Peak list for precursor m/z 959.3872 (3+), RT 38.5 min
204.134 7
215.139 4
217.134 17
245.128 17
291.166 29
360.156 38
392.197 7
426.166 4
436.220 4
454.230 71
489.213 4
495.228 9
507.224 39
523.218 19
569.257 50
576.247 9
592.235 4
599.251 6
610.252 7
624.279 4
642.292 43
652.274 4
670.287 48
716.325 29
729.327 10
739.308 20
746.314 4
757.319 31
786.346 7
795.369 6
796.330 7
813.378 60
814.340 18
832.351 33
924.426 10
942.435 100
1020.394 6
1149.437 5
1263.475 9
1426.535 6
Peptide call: ELDPVC(+57.02)ASNAETYYNEC(+57.02)NFC(+57.02)YEK 90%
Modified residues: carbamidomethylation on C6, carbamidomethylation on C17 and carbamidomethylation on C20
Theoretical neutral mass: 2875.1411 Da
Error: -0.5 ppm
Explained intensity: 5%
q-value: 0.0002
Protein match: Kazal-like domain-containing protein (LOC106781639, A0A9L0SPG5)
Protein's organism: Equus caballus
Neutral mass: 2875.140 Da
Identified fragments: {"215.139": "a2", "599.251": "y4", "746.314": "y5", "1020.394": "y7", "1149.437": "y8", "1263.475": "y9", "1426.535": "y10"}

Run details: Material from Equus caballus was analysed. Experimental condition: material: spermatozoa (semen pellet). Digestion protease: trypsin. Instrument: Q Exactive HF; fragmentation: HCD.